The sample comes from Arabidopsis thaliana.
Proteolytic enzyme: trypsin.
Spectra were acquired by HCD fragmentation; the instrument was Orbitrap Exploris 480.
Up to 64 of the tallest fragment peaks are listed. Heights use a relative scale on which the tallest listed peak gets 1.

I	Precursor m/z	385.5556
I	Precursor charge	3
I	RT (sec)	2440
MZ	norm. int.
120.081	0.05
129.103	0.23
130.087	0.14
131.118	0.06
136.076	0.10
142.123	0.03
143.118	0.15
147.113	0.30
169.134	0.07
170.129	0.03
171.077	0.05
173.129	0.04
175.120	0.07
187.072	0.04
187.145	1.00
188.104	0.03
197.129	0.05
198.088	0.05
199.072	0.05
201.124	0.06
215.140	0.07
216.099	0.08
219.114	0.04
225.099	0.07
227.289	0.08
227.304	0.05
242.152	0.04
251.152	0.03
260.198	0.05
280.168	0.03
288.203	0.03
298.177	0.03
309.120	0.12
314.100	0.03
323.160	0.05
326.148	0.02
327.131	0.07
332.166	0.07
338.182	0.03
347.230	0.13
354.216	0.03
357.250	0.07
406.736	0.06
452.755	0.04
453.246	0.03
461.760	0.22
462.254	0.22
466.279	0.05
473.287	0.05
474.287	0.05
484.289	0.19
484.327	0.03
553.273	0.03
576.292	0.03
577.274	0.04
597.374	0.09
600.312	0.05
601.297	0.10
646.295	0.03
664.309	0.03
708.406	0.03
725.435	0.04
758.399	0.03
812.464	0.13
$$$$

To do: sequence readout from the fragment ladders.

Precursor (3+) at m/z 385.5556: neutral mass 1153.645 Da.

y ions: C-terminus first, starting mass water plus a proton (19.018):
y1 147.113: +128.095 = K
y2 260.198: +113.085 = L/I
y3 347.230: +87.032 = S
y4 484.289: +137.059 = H
y5 597.374: +113.085 = L/I
y6 725.435: +128.061 = Q
y7 812.464: +87.029 = S
What is left from the last y ion to MH+: 342.19 = a gap, perhaps R + W

The steps fix [342.19]SQLHSLK, where a mass stands for residues that they leave open. Read L as L or I.

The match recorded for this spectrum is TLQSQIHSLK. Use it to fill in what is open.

The gap of 342.19 is TLQ, calculated 342.190.
The whole peptide comes to 1153.646 Da, against 1153.645 measured.

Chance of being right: 0.99
Labelled peaks: 147.113 -> y1+; 260.198 -> y2+; 347.230 -> y3+; 484.289 -> y4+; 597.374 -> y5+; 725.435 -> y6+; 812.464 -> y7+; 406.736 -> y7++; 215.140 -> b2+; 129.103 -> y1-H2O+; 130.087 -> y1-NH3+; 466.279 -> y4-H2O+; 708.406 -> y6-NH3+; 354.216 -> y6-H2O++; 461.760 -> y8-H2O++; 462.254 -> y8-NH3++; 197.129 -> b2-H2O+; 187.145 -> a2+; 173.129 -> internal SL-CO; 188.104 -> internal QS-CO; 198.088 -> internal QS-H2O; 201.124 -> internal SL; 216.099 -> internal QS; 225.099 -> internal HS; 242.152 -> internal LQ; 251.152 -> internal IH; 338.182 -> internal IHS